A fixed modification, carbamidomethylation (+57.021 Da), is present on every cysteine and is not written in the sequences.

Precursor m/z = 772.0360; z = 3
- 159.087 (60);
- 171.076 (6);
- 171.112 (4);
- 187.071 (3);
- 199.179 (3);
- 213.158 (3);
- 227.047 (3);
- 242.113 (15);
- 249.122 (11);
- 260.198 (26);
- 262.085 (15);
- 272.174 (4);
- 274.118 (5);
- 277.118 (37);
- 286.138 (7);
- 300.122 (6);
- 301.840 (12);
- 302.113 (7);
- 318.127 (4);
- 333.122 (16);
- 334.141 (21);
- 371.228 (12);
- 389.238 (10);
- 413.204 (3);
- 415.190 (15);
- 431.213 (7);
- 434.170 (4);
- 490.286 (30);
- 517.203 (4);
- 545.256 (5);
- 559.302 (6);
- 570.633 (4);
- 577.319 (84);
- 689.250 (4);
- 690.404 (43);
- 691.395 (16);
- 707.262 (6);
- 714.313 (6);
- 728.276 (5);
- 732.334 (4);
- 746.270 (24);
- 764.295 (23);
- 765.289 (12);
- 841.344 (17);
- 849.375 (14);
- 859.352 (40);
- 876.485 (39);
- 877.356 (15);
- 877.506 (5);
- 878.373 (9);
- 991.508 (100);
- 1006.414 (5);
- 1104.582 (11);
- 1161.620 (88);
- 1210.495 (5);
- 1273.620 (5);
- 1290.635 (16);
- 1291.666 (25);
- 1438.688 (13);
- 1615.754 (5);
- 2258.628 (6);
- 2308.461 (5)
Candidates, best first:
#1 TCATTGDGLFEGLDWLSTELK, probability 0.99
PTMs: only the fixed ones; Precursor mass error: +1.2 ppm; Protein: ADP-ribosylation factor (SMACR_01609, A0A8S9A3R3); Measured neutral mass: 2313.086 Da; Specificity: one end was not made by the enzyme; Order taken from the database: T1-C2, T5-D7, L20-K21
Matched peaks:
171.112  internal GL
187.071  internal EG
249.122  internal FE-28
260.198  y2
262.085  b2
274.118  internal DW-28
277.118  internal FE
286.138  internal DGL
302.113  internal DW
318.127  internal STE
333.122  b3
334.141  internal FEG
371.228  y3-18
389.238  y3
431.213  internal LSTE
434.170  b4
490.286  y4
517.203  b5-18
559.302  y5-18
577.319  y5
689.250  b7-18
690.404  y6
707.262  b7
746.270  b8-18
764.295  b8
849.375  a9
859.352  b9-18
876.485  y7
877.356  b9
991.508  y8
1006.414  b10-18
1104.582  y9
1161.620  y10
1210.495  b12
1273.620  y11-17
1290.635  y11

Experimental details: Species: Sordaria macrospora. The digesting enzyme was trypsin.